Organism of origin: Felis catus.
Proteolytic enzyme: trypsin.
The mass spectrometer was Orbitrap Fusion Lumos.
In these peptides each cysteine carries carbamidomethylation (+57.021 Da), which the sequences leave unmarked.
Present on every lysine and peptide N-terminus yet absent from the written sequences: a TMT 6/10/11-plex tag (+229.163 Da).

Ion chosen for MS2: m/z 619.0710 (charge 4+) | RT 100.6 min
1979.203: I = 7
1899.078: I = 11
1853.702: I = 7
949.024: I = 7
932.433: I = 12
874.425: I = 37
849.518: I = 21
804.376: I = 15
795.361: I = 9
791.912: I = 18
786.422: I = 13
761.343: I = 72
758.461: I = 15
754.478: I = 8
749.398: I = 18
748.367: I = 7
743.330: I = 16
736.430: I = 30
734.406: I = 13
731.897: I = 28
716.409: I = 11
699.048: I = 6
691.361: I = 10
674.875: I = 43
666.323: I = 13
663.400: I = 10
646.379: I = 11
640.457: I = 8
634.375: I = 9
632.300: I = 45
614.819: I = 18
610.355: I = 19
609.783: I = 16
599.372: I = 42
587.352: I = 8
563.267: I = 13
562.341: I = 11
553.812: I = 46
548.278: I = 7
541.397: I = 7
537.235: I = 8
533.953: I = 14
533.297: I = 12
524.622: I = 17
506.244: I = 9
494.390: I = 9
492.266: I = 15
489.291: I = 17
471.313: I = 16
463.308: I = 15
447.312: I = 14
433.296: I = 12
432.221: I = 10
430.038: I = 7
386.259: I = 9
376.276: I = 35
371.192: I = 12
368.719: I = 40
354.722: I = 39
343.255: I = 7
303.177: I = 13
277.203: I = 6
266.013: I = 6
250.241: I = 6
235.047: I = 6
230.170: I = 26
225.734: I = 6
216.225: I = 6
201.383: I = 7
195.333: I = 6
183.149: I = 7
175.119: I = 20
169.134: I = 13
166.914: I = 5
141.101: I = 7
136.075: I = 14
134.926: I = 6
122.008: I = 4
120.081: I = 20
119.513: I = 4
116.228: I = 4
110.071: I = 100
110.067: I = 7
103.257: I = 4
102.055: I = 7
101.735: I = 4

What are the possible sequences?
LQQHIQELENHLEAEEGAR (secure, 99%)

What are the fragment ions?
immonium E 102.06
immonium H 110.07
y1 175.12
intact tag 230.17
y3 303.18
b1 343.26
b4^2 368.72
IQE internal 371.19
y4 432.22
b2 471.31
b6^2 489.29
y9^2 506.24
b11^3 533.95
b7^2 553.81
y10^2 563.27
b3 599.37
b8^2 610.36
precursor-NH3^4 614.82
y6 632.30
b9^2 674.88
b10^2 731.90
b4 736.43
y7-H2O 743.33
y7 761.34
b11-NH3^2 791.91
y14-NH3^2 804.38
b5 849.52
y8 874.43